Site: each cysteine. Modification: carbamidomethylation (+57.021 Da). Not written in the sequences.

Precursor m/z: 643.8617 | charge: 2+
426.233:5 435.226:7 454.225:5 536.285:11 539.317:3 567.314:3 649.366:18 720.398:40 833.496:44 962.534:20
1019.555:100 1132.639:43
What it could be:
  GPLGELALTYPR: 0.99
Modified residues: none; Molecular formula: C59H95N15O17; Theoretical neutral mass: 1285.7030 Da; Bonds covered: 7 of 11; Neutral mass: 1285.709 Da
Assigned peaks: a5 426.233; b5 454.225; y4 536.285; a6 539.317; b6 567.314; y5 649.366; y6 720.398; y7 833.496; y8 962.534; y9 1019.555; y10 1132.639

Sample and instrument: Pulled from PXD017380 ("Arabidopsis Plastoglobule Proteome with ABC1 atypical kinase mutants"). Sample species: Arabidopsis thaliana. Thylakoids pelleted from leaf homogenate; plastoglobules released by sonication and floated on sucrose, lyophilized; SDS-PAGE, lanes cut into 7 or 9 slices, in-gel trypsin digestion; label-free nano-LC-MS/MS on Q Exactive. The sample: strain: Col-0; time: 2.5 weeks growth; medium: soil, 16 hour photoperiod. The proteins underwent trypsin digestion. The mass spectrometer used for acquisition was Q Exactive.